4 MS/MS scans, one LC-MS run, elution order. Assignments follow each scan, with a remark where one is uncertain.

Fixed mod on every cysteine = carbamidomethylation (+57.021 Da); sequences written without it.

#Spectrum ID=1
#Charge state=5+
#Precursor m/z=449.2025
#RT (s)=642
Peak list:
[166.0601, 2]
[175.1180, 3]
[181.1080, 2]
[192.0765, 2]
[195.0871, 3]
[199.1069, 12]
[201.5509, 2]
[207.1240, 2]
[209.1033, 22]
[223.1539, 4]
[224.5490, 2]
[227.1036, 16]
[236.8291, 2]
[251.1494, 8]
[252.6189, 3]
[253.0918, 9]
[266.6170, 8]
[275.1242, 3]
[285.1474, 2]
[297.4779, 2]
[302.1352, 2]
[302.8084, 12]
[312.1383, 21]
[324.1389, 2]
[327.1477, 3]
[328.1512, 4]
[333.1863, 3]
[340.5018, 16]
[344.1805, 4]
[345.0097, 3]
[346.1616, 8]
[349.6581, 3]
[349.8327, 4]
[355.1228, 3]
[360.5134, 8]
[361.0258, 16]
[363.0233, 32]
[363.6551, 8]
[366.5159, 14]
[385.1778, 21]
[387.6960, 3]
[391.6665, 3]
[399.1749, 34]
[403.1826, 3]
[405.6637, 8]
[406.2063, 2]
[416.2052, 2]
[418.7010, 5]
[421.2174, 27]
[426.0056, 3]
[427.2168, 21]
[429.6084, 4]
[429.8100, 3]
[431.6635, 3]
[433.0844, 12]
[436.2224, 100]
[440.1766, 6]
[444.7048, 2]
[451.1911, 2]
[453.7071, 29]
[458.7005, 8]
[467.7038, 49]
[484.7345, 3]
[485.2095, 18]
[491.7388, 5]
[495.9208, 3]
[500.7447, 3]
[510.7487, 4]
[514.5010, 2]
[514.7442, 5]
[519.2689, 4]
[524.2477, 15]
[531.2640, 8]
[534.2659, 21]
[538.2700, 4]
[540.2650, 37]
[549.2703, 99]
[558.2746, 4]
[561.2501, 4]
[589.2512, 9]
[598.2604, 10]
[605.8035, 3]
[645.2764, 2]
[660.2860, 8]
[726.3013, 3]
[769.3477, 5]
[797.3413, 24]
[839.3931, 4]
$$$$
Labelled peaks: 175.1180 = y1, 333.1863 = y3, 485.2095 = y8²⁺, 598.2604 = y10²⁺, 209.1033 = b2, 346.1616 = b3, 403.1826 = b4, 266.6170 = b5²⁺, 302.1352 = b6²⁺, 660.2860 = b7, 797.3413 = b8, 399.1749 = b8²⁺, 467.7038 = b9²⁺, 312.1383 = b9³⁺, 524.2477 = b10²⁺, 349.8327 = b10³⁺, 344.1805 = y6-H3PO4²⁺, 387.6960 = y7-H3PO4²⁺, 436.2224 = y8-H3PO4²⁺, 500.7447 = y9-H3PO4²⁺, 549.2703 = y10-H3PO4²⁺, 589.2512 = y10-H2O²⁺, 328.1512 = b3-H2O, 458.7005 = b9-H2O²⁺, 181.1080 = a2, 769.3477 = a8, 429.6084 = prec-H3PO4⁵⁺, 561.2501 = prec⁴⁺, 195.0871 = internal HG, 199.1069 = internal PE-CO, 223.1539 = internal HL-CO, 227.1036 = internal PE, 251.1494 = internal HL, 275.1242 = internal HH, 429.8100 = prec-H3PO4⁵⁺+i
Best candidate: AHHGEAGHHLPEPSS[+79.9663]RETGR, probability 65%; AHHGEAGHHLPEPS[+79.9663]SRETGR, probability 25%; AHHGEAGHHLPEPSSRET[+79.9663]GR, probability 10%

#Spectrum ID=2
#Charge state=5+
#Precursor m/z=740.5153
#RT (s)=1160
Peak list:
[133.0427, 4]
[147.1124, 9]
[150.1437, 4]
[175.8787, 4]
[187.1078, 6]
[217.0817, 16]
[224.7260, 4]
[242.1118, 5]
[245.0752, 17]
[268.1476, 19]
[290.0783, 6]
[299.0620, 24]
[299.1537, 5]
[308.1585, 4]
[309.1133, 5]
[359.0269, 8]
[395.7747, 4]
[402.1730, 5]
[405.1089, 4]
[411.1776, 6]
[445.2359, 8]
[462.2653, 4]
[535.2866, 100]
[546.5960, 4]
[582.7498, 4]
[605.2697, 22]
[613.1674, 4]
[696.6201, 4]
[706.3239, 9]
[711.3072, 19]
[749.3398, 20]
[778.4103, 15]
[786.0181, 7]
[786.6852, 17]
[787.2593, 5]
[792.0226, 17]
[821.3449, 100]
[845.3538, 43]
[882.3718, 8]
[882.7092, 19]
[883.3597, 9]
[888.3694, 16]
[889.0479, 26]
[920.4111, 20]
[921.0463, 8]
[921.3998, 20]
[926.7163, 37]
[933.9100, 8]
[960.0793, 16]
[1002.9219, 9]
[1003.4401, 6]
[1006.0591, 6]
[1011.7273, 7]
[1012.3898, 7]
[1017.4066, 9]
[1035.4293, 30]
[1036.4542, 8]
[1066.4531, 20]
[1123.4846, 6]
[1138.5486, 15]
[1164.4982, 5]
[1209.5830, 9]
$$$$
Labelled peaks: 147.1124 = y1, 778.4103 = y7, 1138.5486 = y10, 1209.5830 = y11, 933.9100 = y16²⁺, 1066.4531 = y19²⁺, 711.3072 = y19³⁺, 792.0226 = y21³⁺, 845.3538 = y22³⁺, 888.3694 = y23³⁺, 926.7163 = y24³⁺, 445.2359 = b5, 605.2697 = b6, 706.3239 = b7, 821.3449 = b8, 411.1776 = b8²⁺, 920.4111 = b9, 1035.4293 = b10, 1164.4982 = b11, 582.7498 = b11²⁺, 402.1730 = b8-H2O²⁺, 217.0817 = internal TD, 245.0752 = internal DE, 290.0783 = internal EC, 405.1089 = internal DEC, 133.0427 = imm. C(cam)
Best candidate: KGTTGCTDVDECEIGAHNCDMHASCLNIP[+15.9949]GSFK via the M+1 peak, probability 70%; KGTTGCTDVDECEIGAHNCDM[+15.9949]HASCLNIPGSFK via the M+1 peak, probability 15%

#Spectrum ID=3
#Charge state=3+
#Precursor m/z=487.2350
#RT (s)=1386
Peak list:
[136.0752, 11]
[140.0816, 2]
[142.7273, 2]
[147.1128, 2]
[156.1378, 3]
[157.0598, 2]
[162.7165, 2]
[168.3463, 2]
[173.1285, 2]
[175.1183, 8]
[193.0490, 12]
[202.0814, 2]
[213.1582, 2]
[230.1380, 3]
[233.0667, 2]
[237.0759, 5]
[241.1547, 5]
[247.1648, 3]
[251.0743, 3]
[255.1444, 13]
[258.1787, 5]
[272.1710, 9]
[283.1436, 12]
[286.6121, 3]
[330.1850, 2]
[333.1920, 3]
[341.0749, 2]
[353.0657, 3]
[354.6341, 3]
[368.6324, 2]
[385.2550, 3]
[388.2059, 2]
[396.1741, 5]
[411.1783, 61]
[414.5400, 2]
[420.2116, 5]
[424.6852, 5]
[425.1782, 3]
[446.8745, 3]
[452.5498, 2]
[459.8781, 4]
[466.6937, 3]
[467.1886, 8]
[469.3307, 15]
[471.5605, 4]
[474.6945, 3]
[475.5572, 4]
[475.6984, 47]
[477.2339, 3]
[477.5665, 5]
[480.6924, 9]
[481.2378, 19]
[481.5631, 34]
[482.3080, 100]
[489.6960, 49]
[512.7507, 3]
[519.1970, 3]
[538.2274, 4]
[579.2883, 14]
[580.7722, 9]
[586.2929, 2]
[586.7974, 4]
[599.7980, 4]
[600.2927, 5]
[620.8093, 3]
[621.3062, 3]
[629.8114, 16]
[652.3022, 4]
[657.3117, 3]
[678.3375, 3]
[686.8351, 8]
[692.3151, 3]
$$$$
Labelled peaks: 175.1183 = y1, 272.1710 = y2, 385.2550 = y3, 482.3080 = y4, 586.2929 = y9²⁺, 629.8114 = y10²⁺, 420.2116 = y10³⁺, 686.8351 = y11²⁺, 202.0814 = b2, 255.1444 = y2-NH3, 620.8093 = y10-H2O²⁺, 136.0752 = imm. Y, 621.3062 = y10-H2O²⁺+i
Best candidate: SNSFVYLEPLPR plus a calcium ion in place of two protons (+37.947 Da), site not determined, probability 90%

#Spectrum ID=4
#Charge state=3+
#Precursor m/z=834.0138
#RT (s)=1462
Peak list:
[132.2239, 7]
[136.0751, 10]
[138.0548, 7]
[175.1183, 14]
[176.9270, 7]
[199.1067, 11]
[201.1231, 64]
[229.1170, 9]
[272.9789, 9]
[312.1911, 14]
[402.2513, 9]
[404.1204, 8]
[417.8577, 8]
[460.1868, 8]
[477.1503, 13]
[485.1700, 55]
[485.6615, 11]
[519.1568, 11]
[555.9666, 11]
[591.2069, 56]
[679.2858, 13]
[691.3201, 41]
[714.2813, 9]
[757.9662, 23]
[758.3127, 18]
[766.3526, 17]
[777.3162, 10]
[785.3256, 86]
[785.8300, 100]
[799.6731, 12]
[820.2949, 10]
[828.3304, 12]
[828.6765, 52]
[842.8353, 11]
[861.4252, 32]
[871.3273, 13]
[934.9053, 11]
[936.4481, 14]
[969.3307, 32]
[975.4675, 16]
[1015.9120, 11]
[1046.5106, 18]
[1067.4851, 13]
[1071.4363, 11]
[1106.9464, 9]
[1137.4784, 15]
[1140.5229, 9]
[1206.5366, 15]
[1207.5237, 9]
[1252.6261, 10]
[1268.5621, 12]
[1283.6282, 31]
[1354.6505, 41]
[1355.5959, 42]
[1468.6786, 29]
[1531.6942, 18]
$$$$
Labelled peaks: 175.1183 = y1, 402.2513 = y3, 691.3201 = y5, 861.4252 = y7, 975.4675 = y8, 1046.5106 = y9, 1206.5366 = y10, 1531.6942 = y13, 766.3526 = y13²⁺, 842.8353 = y14²⁺, 934.9053 = y16²⁺, 229.1170 = b2, 969.3307 = b8, 201.1231 = a2, 828.3304 = prec-NH3³⁺, 404.1204 = internal NEC, 460.1868 = internal DICA
Best candidate: DINECALDPDICANGICENLR and a potassium ion in place of a proton (+37.956 Da), position not fixed by the fragments, probability 90%

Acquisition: The sample was taken from Homo sapiens. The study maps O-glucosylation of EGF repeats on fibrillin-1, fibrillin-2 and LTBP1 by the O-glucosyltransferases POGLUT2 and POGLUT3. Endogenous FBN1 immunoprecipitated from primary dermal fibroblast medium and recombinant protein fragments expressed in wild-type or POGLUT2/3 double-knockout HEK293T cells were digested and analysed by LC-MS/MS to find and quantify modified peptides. Experimental condition: strain: HEK293T; material: recombinant protein purified from conditioned medium; genotype: POGLUT2 and POGLUT3 double knockout; protein: FBN2 N-terminal fragment. The peptides result from digestion with trypsin. The mass spectrometer used was Q Exactive, with HCD as the fragmentation method.